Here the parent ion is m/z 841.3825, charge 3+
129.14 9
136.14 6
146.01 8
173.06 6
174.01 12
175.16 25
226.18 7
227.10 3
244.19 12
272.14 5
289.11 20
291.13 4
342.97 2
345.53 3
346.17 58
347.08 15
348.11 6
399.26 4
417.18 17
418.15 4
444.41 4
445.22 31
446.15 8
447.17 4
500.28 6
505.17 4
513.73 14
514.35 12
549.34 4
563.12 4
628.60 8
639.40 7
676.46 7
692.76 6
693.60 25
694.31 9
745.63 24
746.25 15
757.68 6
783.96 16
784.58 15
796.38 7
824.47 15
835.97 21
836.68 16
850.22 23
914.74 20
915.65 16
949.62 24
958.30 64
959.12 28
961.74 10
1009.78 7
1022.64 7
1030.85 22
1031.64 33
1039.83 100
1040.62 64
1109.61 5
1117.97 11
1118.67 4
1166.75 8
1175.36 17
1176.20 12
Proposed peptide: (+42.01)-MDGVYSEANEENDNTQRPVRR (confidence 99%)
PTMs: acetylation on the N-terminus; Chemical formula: C101H160N34O40S; Theoretical neutral mass: 2521.1252 Da; Precursor error: +0.2 ppm; Backbone bonds with an ion: 11 of 20; Protein: Outer kinetochore KNL1 complex subunit KNL1 (Knl1, Q66JQ7); Position in protein: 1-21; Protein's organism: Mus musculus; Residues the ladder does not order: A8-N9, N12-D13, N14-R20
Fragment annotation: y1+ (175.16), y8++ (513.73), y10++ (628.60), y12++ (757.68), y14++ (850.22), y15++ (914.74), y16++ (958.30), y17++ (1039.83), y19++ (1117.97), y19+++ (745.63), y20++ (1175.36), b1+ (174.01), b2+ (289.11), b3+ (346.17), b4+ (445.22), b7+ (824.47), a1+ (146.01), a4+ (417.18), a7+ (796.38), immonium Y (136.14), b4+ M+1 (446.15)

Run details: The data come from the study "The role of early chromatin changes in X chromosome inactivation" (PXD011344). The material is from Mus musculus. Recorded for this sample: strain: TX1072 female embryonic stem cell line or derived clone; material: embryonic stem cell nuclear extract; extract: anti-FLAG immunoprecipitation, on-bead digest. enzyme=trypsin. Instrument used: Orbitrap Fusion. Fragmentation used: HCD. MS2 resolution: low (0.5 m/z tolerance).